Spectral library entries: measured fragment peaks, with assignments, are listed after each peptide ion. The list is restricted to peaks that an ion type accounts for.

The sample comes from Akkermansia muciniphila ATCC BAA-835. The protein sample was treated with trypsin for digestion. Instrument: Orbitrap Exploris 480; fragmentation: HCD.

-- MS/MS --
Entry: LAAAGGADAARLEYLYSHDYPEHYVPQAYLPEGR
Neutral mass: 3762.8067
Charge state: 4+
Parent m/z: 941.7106
Peak m/z  Relative  ion
110.071   18        imm. H
136.075   10        imm. Y
157.133   24        a2
185.128   36        b2
226.118   10        internal-PQ
232.140   6         y2
256.165   24        b3
297.156   5         internal-PQA
327.202   6         b4
458.236   17        y4
515.769   57        y9++
571.323   7         y5
734.383   13        y6
805.423   19        y7
824.729   24        b23+++
828.423   5         y14++
879.082   20        b24+++
909.945   14        y15++
912.103   18        b25+++
933.475   12        y8
973.468   7         b19++
1030.532  100       y9
1035.982  6         y17++
1055.018  5         b20++
1079.507  5         y18++
1127.557  8         y29+++
1129.603  12        y10
1146.557  34        y30+++
1168.071  21        b22++
1170.233  22        y31+++
1193.913  31        y32+++
1217.593  15        y20++
1236.593  10        b23++
1292.666  6         y11
1318.133  12        b24++
1367.671  25        b25++
Reliability: 99%

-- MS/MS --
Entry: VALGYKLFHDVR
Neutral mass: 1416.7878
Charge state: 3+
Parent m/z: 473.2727
Peak m/z  Relative  ion
110.071   6         imm. H
120.081   4         imm. F
136.076   18        imm. Y
143.118   54        a2
157.133   13        internal-AL-CO
171.113   43        b2
175.119   16        y1
185.129   5         internal-AL
193.098   9         internal-GY-CO
221.093   4         internal-GY
242.151   5         internal-ALG
257.163   2         y2-NH3
263.641   5         y4++
274.187   100       y2
284.195   2         b3
285.133   2         internal-FH
292.166   8         internal-YK
337.173   3         y5++
349.187   5         internal-GYK
378.872   4         y9+++
389.214   14        y3
393.719   3         y6++
405.210   3         internal-ALGY
416.569   19        y10+++
440.246   11        y11+++
457.765   23        y7++
462.273   12        internal-LGYK
526.271   22        y4
539.296   12        y8++
567.807   63        y9++
615.841   3         y10-NH3++
624.349   64        y10++
650.866   2         y11-H2O++
659.868   49        y11++
673.341   54        y5
769.398   2         y6-NH3
786.425   61        y6
914.523   17        y7
1134.608  9         y9
Reliability: 99%

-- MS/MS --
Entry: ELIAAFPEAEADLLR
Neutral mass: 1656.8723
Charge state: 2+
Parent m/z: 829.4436
Peak m/z  Relative  ion
102.055   4         a1
120.081   18        imm. F
175.119   18        y1
215.139   18        a2
243.134   28        b2
256.166   7         internal-IAA
272.124   5         internal-AEA
338.207   9         b3-H2O
356.219   10        b3
401.287   8         y3
409.245   9         b4-H2O
427.253   8         b4
470.294   5         a5
480.283   6         b5-H2O
498.292   8         b5
507.267   11        y9++
587.349   4         y5
787.424   12        y7
916.482   9         y8
1013.526  100       y9
1231.633  20        y11
1232.635  20        y11 M+1
1302.666  19        y12
Reliability: 99%

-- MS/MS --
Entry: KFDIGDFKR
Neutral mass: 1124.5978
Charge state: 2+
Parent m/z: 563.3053
Peak m/z  Relative  ion
101.107   7         a1
120.081   6         imm. F
158.093   1         y1-NH3
175.119   25        y1
201.124   3         internal-DI-CO
229.119   1         internal-DI
248.176   3         a2
258.161   5         b2-H2O
259.142   5         b2-NH3
263.104   3         internal-FD
276.170   10        b2
286.189   2         y2-NH3
303.214   2         y2
368.211   3         y6++
373.185   5         b3-H2O
374.171   7         b3-NH3
391.198   15        b3
425.724   3         y7++
433.256   1         y3-NH3
450.283   26        y3
476.287   9         a4
499.260   11        y8++
504.279   5         b4
554.303   7         prec-H2O++
554.793   28        prec-NH3++
565.311   4         y4
622.330   52        y5
676.332   7         b6
717.405   1         y6-H2O
718.383   2         y6-NH3
735.415   55        y6
795.402   1         a7
823.403   2         b7
832.430   2         y7-H2O
833.421   6         y7-NH3
850.441   100       y7
951.497   4         b8
979.498   2         y8-H2O
980.484   4         y8-NH3
997.509   96        y8
Reliability: 99%

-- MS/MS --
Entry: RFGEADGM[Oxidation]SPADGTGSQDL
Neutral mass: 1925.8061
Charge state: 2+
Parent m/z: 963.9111
Peak m/z  Relative  ion
101.071   19        imm. Q
132.101   9         y1
216.098   17        internal-SQ
244.093   12        internal-QD
247.130   7         y2
255.109   5         internal-GSQ-H2O
273.119   7         internal-GSQ
284.124   6         internal-PAD
304.176   8         b2
331.124   13        internal-SQD
357.177   21        y3-H2O
358.159   10        y3-NH3
361.200   5         b3
375.188   22        y3
388.145   21        internal-GSQD
442.193   5         internal-PADGT
445.194   6         y4-NH3
462.217   9         y4
484.205   7         b9++
490.240   20        b4
501.233   11        y5-H2O
519.240   9         y5
561.276   20        b5
616.753   5         b12-H2O++
620.285   9         y6
625.759   5         b12++
654.272   5         b13++
659.294   9         y7-H2O
676.304   58        b6
695.786   13        b14-H2O++
704.791   9         b14++
724.298   11        b15-H2O++
767.813   8         b16-H2O++
792.335   11        y8
816.361   9         b8-CH4SO
831.847   5         b17-H2O++
880.360   65        b8
889.357   9         b18-H2O++
898.356   10        b18++
903.391   20        b9-CH4SO
939.398   20        a9
942.410   11        y10-H2O
949.380   18        b9-H2O
960.427   50        y10
967.393   100       b9
1047.452  13        y11
1071.480  13        b11-CH4SO
1107.487  10        a11
1135.482  57        b11
1186.511  21        b12-CH4SO
1232.504  5         b12-H2O
1250.509  66        b12
1307.529  24        b13
1344.573  9         b14-CH4SO
1390.554  9         b14-H2O
1401.608  6         b15-CH4SO
1408.578  35        b14
1465.601  18        b15
1534.613  6         b16-H2O
1552.622  13        b16
Reliability: 99%